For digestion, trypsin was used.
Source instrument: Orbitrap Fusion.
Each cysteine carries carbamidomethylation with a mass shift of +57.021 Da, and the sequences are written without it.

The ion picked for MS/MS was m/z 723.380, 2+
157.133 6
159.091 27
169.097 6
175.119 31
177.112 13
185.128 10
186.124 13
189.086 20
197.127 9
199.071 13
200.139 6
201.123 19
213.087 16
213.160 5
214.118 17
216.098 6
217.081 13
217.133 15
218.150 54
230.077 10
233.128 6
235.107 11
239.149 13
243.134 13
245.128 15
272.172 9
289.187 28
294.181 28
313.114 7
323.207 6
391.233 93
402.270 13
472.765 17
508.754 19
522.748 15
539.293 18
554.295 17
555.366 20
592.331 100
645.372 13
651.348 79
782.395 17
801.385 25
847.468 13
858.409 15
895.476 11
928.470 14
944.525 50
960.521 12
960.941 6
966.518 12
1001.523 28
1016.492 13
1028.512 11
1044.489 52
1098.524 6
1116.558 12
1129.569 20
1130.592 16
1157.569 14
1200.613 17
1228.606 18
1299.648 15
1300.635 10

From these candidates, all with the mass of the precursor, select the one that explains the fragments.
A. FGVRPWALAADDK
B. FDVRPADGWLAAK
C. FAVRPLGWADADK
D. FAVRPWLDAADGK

It is B, FDVRPADGWLAAK. Count the b and y ions that match: 1 for A, 12 for B, 1 for C and 1 for D.

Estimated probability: 99%
Explained peaks: 592.331: y11(2+), 218.150: y2, 1044.489: b9, 289.187: y3, 159.091: immonium W, 801.385: b7, 1129.569: a10, 201.123: y2-NH3, 1228.606: b11, 1200.613: a11, 1299.648: b12, 858.409: b8, 522.748: b9(2+), 1157.569: b10, 1016.492: a9, 645.372: y6, 402.270: y4, 235.107: a2, 200.139: y2-H2O